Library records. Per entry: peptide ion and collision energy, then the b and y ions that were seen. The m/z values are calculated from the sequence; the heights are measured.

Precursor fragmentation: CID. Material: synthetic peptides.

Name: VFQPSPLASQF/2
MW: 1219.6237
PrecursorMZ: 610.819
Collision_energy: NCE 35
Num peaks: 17
247.14 6 b2+
294.14 11 y2+
375.20 52 b3+
381.18 35 y3+
452.21 20 y4+
472.26 11 b4+
559.29 33 b5+
565.30 10 y5+
656.34 4 b6+
662.35 55 y6+
749.38 15 y7+
769.42 23 b7+
840.46 59 b8+
846.44 100 y8+
927.49 18 b9+
974.49 2 y9+
1055.55 33 b10+

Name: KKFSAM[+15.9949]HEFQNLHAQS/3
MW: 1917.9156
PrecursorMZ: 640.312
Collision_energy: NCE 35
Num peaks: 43
234.11 3 y2+
246.15 1 b4++
257.20 2 b2+
278.15 1 y5++
305.15 2 y3+
335.17 1 y6++
355.19 1 b6++
399.20 1 y7++
404.27 1 b3+
423.72 6 b7++
442.20 7 y4+
488.24 18 b8++
491.30 1 b4+
537.25 1 y9++
555.29 3 y5+
561.77 8 b9++
562.33 14 b5+
605.78 100 y10++
625.80 10 b10++
669.33 5 y6+
679.30 2 y11++
682.82 2 b11++
709.37 3 b6+
714.82 6 y12++
739.37 14 b12++
758.34 5 y13++
797.39 6 y7+
807.90 30 b13++
831.87 44 y14++
843.41 42 b14++
846.43 5 b7+
895.92 54 y15++
907.44 8 b15++
944.46 14 y8+
975.47 1 b8+
1073.50 4 y9+
1122.54 1 b9+
1210.56 1 y10+
1250.60 1 b10+
1428.63 1 y12+
1477.73 1 b12+
1515.66 1 y13+
1662.73 1 y14+

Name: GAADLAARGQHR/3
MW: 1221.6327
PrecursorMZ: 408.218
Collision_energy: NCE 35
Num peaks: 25
129.07 3 b2+
175.12 1 y1+
200.10 2 b3+
249.13 1 y4++
312.18 1 y2+
315.13 2 b4+
327.18 1 y5++
362.70 6 y6++
363.70 1 b8++
392.21 1 b9++
398.22 12 y7++
428.21 2 b5+
440.24 1 y3+
454.76 12 y8++
497.26 1 y4+
499.25 1 b6+
512.28 30 y9++
524.77 1 b11++
547.79 100 y10++
570.29 1 b7+
583.31 1 y11++
724.40 1 y6+
726.39 1 b8+
783.41 1 b9+
911.47 1 b10+

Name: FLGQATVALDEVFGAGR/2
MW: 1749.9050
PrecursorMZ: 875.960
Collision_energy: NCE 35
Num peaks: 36
261.16 2 b2+
303.18 2 y3+
318.18 1 b3+
360.20 11 y4+
425.71 1 y8++
446.24 4 b4+
482.25 1 y9++
507.27 23 y5+
517.28 5 b5+
567.30 1 y11++
606.34 10 y6+
618.32 3 b6+
653.34 1 y13++
717.37 15 y14++
717.39 15 b7+
735.38 14 y7+
745.88 8 y15++
788.43 7 b8+
802.43 1 y16++
850.41 38 y8+
901.51 4 b9+
963.49 39 y9+
1016.54 6 b10+
1034.53 100 y10+
1133.59 26 y11+
1145.58 3 b11+
1234.64 33 y12+
1244.65 5 b12+
1305.68 18 y13+
1391.72 3 b13+
1433.74 1 y14+
1448.74 1 b14+
1490.76 4 y15+
1519.78 4 b15+
1576.80 1 b16+
1603.84 1 y16+

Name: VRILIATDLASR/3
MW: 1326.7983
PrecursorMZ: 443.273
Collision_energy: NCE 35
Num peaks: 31
131.58 1 y2++
175.12 6 y1+
185.13 8 b3++
223.64 7 y4++
241.68 1 b4++
256.18 4 b2+
262.15 21 y2+
281.15 7 y5++
298.22 9 b5++
331.68 36 y6++
333.19 93 y3+
367.20 16 y7++
369.26 7 b3+
384.26 36 b7++
423.74 68 y8++
446.27 4 y4+
480.28 1 y9++
482.34 11 b4+
498.32 100 b9++
533.83 50 b10++
536.82 1 y10++
561.30 30 y5+
577.35 10 b11++
595.43 25 b5+
614.87 9 y11++
662.35 13 y6+
666.47 24 b6+
733.38 4 y7+
767.51 5 b7+
846.47 1 y8+
882.54 12 b8+

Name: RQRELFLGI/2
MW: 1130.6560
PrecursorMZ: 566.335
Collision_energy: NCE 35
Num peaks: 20
189.12 28 y2+
285.66 65 b4++
302.21 23 y3+
342.20 24 b5++
415.74 74 b6++
424.26 16 y7++
441.27 51 b3+
449.28 7 y4+
472.28 100 b7++
488.28 3 y8++
500.79 73 b8++
562.36 1 y5+
570.31 1 b4+
683.39 6 b5+
691.40 3 y6+
830.46 11 b6+
847.50 15 y7+
943.55 2 b7+
975.56 31 y8+
1000.57 5 b8+

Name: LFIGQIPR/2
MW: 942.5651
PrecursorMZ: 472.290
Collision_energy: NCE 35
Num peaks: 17
175.12 1 y1+
257.16 1 y4++
261.16 47 b2+
272.17 13 y2+
285.67 1 y5++
342.21 11 y6++
374.24 12 b3+
385.26 7 y3+
415.75 7 y7++
431.27 2 b4+
513.31 6 y4+
559.32 4 b5+
570.34 48 y5+
672.41 10 b6+
683.42 100 y6+
769.46 1 b7+
830.49 3 y7+

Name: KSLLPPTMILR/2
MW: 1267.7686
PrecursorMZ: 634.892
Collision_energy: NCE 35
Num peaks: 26
216.13 2 b2+
270.18 1 b5++
288.20 1 y2+
317.19 1 y5++
329.22 4 b3+
365.72 1 y6++
369.23 1 b7++
401.29 1 y3+
414.24 8 y7++
442.30 21 b4+
470.79 2 y8++
491.29 1 b9++
527.33 1 y9++
532.33 1 y4+
539.36 2 b5+
570.84 2 y10++
636.41 1 b6+
730.43 7 y6+
737.46 1 b7+
827.48 100 y7+
868.50 1 b8+
940.56 8 y8+
981.58 1 b9+
1053.65 6 y9+
1094.66 2 b10+
1140.68 14 y10+